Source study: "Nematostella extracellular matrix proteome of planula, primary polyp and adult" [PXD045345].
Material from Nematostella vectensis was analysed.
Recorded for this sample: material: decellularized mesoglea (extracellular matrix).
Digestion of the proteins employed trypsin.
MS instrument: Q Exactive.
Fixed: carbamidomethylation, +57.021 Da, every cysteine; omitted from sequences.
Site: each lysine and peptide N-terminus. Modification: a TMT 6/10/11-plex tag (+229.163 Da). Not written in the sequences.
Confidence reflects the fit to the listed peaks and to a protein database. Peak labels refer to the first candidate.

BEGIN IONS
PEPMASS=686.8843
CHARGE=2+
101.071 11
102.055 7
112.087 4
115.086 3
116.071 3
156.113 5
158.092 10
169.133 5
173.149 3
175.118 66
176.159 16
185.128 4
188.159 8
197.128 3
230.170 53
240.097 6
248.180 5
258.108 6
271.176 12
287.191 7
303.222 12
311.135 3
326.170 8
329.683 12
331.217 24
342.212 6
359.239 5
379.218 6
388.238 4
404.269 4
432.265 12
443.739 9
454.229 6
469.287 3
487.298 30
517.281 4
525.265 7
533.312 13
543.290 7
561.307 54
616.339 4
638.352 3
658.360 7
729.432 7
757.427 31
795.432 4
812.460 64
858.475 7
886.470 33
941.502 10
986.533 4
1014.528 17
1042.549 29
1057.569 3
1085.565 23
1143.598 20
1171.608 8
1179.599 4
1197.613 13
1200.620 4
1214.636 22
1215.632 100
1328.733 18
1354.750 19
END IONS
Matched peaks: 175.12 (y1) | 359.24 (y3) | 487.30 (y4) | 616.34 (y5) | 812.46 (y7) | 941.50 (y8) | 1042.55 (y9) | 331.22 (b1) | 432.27 (b2) | 561.31 (b3) | 658.36 (b4) | 757.43 (b5) | 886.47 (b6) | 1014.53 (b7) | 1085.57 (b8) | 158.09 (y1-NH3) | 271.18 (y2-NH3) | 342.21 (y3-NH3) | 469.29 (y4-H2O) | 795.43 (y7-NH3) | 303.22 (a1) | 404.27 (a2) | 533.31 (a3) | 729.43 (a5) | 858.48 (a6) | 986.53 (a7) | 1057.57 (a8) | 169.13 (int. PV-CO) | 185.13 (int. AI) | 197.13 (int. PV) | 240.10 (int. EQ-H2O) | 258.11 (int. EQ) | 326.17 (int. EPV) | 454.23 (int. PVEQ) | 525.27 (int. PVEQA) | 638.35 (int. PVEQAI) | 101.07 (imm Q) | 102.06 (imm E) | 112.09 (imm R-NH3) | 230.17 (tag ion)
Putative peptide: TTEPVEQAIR
Match confidence: 99%
PTMs: only the fixed ones
Elemental formula: C56[13C]4H102N15[15N]O20
Theoretical neutral mass: 1371.7561 Da
Precursor error: -1.5 ppm
Backbone bonds with an ion: 9 of 9
Protein: Uncharacterized protein (NEMVEDRAFT_v1g189485, A7SG65)
Protein positions: 313-322
Precursor neutral mass: 1371.754 Da